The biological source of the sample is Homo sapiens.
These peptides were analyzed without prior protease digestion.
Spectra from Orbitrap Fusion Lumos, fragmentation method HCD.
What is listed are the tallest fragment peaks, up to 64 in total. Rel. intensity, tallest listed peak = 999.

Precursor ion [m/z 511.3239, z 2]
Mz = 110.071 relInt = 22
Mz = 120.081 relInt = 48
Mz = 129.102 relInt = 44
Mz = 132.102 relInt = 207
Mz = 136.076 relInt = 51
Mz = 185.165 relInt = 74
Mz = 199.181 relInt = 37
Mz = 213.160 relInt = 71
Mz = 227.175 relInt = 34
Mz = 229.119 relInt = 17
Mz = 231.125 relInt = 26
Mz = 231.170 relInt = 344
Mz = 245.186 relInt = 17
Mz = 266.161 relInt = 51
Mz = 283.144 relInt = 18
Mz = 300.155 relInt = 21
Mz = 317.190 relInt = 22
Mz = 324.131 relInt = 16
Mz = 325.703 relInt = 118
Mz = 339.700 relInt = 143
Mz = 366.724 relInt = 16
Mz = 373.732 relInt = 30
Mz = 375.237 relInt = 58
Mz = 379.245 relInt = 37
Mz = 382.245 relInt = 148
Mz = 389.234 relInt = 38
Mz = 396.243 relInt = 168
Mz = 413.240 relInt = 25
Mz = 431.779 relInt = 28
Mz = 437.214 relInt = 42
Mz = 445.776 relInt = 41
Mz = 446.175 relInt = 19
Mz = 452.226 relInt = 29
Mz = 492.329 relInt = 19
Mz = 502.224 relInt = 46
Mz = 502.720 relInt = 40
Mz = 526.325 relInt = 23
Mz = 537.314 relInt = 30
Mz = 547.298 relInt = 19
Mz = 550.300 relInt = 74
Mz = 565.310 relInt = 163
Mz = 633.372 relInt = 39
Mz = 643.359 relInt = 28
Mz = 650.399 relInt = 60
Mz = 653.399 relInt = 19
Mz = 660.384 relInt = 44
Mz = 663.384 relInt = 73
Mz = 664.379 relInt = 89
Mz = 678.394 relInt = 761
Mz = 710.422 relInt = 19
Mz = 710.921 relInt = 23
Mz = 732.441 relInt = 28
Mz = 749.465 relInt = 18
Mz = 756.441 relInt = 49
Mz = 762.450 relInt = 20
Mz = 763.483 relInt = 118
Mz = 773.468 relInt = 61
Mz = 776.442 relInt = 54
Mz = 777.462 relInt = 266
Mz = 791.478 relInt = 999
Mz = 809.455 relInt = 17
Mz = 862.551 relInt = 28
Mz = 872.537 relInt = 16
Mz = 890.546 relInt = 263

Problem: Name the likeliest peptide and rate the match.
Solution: KHGEIIIVL (prob. 0.99)

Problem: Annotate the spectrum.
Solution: 110.071 Imm-H | 132.102 y1 | 199.181 int. II-CO | 213.160 y2-H2O | 227.175 int. II | 231.170 y2 | 266.161 b2 | 300.155 int. GEI | 324.131 int. HGE | 339.700 b6²⁺ | 396.243 b7²⁺ | 413.240 int. GEII | 437.214 int. HGEI | 445.776 b8²⁺ | 452.226 b4 | 537.314 a5 | 547.298 b5-H2O | 565.310 b5 | 650.399 a6 | 660.384 b6-H2O | 678.394 b6 | 763.483 a7 | 773.468 b7-H2O | 791.478 b7 | 862.551 a8 | 872.537 b8-H2O | 890.546 b8

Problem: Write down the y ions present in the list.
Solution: y1 and y2.